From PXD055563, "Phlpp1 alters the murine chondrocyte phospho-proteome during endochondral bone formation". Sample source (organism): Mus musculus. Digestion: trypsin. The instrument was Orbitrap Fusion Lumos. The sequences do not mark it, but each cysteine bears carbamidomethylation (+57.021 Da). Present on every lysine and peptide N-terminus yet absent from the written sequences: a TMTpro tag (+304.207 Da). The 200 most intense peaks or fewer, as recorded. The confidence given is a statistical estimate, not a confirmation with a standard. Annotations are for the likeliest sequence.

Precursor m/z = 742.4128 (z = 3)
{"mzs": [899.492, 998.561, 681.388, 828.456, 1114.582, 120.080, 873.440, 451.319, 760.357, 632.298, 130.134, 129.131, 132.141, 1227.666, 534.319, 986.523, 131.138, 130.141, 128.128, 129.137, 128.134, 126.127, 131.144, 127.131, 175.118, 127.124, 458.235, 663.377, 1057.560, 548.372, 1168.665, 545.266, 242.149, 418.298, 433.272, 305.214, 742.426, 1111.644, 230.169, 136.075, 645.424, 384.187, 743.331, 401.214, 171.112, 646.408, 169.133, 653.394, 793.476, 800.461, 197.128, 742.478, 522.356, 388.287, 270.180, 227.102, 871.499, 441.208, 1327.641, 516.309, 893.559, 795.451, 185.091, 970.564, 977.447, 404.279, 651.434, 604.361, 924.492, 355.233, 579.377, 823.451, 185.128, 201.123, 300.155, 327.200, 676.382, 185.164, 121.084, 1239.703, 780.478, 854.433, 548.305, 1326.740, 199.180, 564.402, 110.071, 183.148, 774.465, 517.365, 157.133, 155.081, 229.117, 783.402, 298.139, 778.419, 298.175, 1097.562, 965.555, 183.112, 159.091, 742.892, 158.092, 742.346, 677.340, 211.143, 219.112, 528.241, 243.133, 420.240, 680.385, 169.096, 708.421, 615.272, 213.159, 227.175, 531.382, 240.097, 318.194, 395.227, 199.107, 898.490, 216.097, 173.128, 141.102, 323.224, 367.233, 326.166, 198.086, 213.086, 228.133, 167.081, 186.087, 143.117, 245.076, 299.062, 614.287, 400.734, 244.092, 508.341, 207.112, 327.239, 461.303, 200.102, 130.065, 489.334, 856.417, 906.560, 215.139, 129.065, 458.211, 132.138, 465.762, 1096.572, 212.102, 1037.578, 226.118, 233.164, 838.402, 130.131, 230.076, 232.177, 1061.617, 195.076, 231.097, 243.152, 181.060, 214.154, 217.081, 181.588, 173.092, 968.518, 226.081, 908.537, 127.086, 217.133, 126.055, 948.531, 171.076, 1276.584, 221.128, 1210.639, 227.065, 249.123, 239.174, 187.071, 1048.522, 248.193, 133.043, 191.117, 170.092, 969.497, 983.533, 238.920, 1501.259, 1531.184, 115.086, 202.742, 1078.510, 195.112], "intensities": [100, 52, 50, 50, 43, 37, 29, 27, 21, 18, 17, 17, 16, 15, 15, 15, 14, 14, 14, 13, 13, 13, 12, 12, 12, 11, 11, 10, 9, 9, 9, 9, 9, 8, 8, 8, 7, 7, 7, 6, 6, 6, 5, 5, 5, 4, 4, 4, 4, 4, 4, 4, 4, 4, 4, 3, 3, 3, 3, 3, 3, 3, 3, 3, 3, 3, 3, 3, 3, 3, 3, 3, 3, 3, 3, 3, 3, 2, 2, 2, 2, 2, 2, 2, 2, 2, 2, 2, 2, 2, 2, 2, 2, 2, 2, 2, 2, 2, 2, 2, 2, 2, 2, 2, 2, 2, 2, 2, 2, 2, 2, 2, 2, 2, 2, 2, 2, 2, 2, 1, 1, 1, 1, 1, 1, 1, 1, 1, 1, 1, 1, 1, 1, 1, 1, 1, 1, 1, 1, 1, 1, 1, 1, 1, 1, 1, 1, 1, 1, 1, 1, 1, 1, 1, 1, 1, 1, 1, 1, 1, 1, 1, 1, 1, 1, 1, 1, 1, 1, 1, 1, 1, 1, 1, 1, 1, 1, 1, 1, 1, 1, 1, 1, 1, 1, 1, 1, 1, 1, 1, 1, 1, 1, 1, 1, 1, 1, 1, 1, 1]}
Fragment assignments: 175.12 is y1 +R; 401.21 is y3 +PE; 458.24 is y4 +G; 545.27 is y5 +S; 632.30 is y6 +S; 760.36 is y7 +Q; 873.44 is y8 +L; 986.52 is y9 +L; 1057.56 is y10 +A; 1114.58 is y11 +G; 1227.67 is y12 +I; 1326.74 is y13 +V; 433.27 is b1 +Q; 534.32 is b2 +T; 681.39 is b3 +F; 828.46 is b4 +F; 899.49 is b5 +A; 998.56 is b6 +V; 1111.64 is b7 +I; 1168.67 is b8 +G; 1239.70 is b9 +A; 158.09 is y1-NH3; 384.19 is y3-NH3; 441.21 is y4-NH3; 528.24 is y5-NH3; 614.29 is y6-H2O; 615.27 is y6-NH3; 856.42 is y8-NH3; 968.52 is y9-H2O; 969.50 is y9-NH3; 1096.57 is y11-H2O; 1097.56 is y11-NH3; 1210.64 is y12-NH3; 516.31 is b2-H2O; 663.38 is b3-H2O; 653.39 is a3; 800.46 is a4; 871.50 is a5; 970.56 is a6; 127.09 is internal GP-CO; 129.07 is internal GA; 143.12 is internal AV-CO; 155.08 is internal GP; 157.13 is internal AL-CO; 171.11 is internal AV; 185.13 is internal AL; 185.16 is internal VI-CO; 191.12 is internal FA-CO; 198.09 is internal QS-H2O; 199.11 is internal PE-CO; 199.18 is internal LL-CO; 213.16 is internal VI; 214.15 is internal LQ-CO; 216.10 is internal QS; 219.11 is internal FA; 221.13 is internal TF-CO; 227.10 is internal PE; 227.18 is internal LL; 242.15 is internal LQ; 249.12 is internal TF; 270.18 is internal VIG; 355.23 is internal LLQ; 120.08 is F immonium; 305.21 is cleaved tag; 126.13 is tag reporter; 127.12 is tag reporter; 127.13 is tag reporter; 128.13 is tag reporter; 128.13 is tag reporter; 129.13 is tag reporter; 129.14 is tag reporter; 130.13 is tag reporter; 130.13 is tag reporter; 130.14 is tag reporter; 131.14 is tag reporter; 131.14 is tag reporter; 132.14 is tag reporter; 132.14 is tag reporter; 121.08 is F immonium isotope; 243.15 is internal LQ isotope
Peptide candidates:
* QTFFAVIGALLQSSGPER [0.99]
Elemental formula: C95[13C]7H162N24[15N]2O29 | Intensity explained: 75% | Order not fixed by the main ion series: P16-E17